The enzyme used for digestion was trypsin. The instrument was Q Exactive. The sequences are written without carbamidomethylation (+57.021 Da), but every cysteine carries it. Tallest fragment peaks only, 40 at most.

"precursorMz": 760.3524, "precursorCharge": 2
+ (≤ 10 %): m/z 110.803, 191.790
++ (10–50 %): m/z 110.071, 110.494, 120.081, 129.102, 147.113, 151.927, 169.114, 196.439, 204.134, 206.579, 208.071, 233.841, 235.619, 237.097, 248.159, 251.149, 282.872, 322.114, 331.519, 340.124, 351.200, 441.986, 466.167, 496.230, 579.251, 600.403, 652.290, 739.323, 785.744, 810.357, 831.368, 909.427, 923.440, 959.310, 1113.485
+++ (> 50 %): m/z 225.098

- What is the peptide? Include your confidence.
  {"SHDGSLLASADDFGK": "firm"}

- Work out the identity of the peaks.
  y1 (147.11), y2 (204.13), y3 (351.20), y6 (652.29), y7 (739.32), y8 (810.36), y9 (923.44), b2 (225.10), b3 (340.12), y1-H2O (129.10), b3-H2O (322.11), b5-H2O (466.17), b6-H2O (579.25), Imm-H (110.07), Imm-F (120.08)

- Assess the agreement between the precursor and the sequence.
  Calculated m/z: 760.3548; error: -3.2 ppm.

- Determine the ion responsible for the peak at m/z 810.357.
  It is y8 at m/z 810.357: the last 8 residues (ASADDFGK), charge 1+.

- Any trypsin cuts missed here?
  Zero.